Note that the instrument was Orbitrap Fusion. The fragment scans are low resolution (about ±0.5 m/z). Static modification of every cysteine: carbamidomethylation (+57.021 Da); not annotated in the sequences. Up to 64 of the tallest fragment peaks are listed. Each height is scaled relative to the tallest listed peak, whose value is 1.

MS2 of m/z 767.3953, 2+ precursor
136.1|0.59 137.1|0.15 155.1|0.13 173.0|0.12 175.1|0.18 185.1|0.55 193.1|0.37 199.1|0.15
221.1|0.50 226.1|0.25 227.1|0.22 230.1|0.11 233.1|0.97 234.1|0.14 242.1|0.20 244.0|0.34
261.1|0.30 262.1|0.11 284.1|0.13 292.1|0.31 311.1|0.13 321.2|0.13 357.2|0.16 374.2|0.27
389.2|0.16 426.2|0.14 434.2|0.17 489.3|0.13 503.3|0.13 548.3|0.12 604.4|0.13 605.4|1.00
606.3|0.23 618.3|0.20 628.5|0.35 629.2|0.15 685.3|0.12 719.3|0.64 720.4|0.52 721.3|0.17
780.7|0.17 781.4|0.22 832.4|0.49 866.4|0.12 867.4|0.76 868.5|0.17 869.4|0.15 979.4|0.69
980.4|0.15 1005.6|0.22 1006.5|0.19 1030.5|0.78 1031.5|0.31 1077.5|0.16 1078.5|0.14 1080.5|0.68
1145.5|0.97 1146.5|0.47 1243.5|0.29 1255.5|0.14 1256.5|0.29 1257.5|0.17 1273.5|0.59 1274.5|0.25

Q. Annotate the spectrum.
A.
* 185.1 = y1
* 321.2 = y2
* 434.2 = y3
* 548.3 = y4
* 605.4 = y5
* 720.4 = y6
* 867.4 = y7
* 1030.5 = y8
* 1145.5 = y9
* 1273.5 = y10
* 261.1 = b2
* 389.2 = b3
* 233.1 = a2
* 136.1 = imm Y
* 606.3 = y5 M+1
* 721.3 = y6 M+1
* 868.5 = y7 M+1
* 1031.5 = y8 M+1
* 1146.5 = y9 M+1
* 1274.5 = y10 M+1

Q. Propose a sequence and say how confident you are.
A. FLQDYFDGNLK(+8)R(+10) (high, 99%)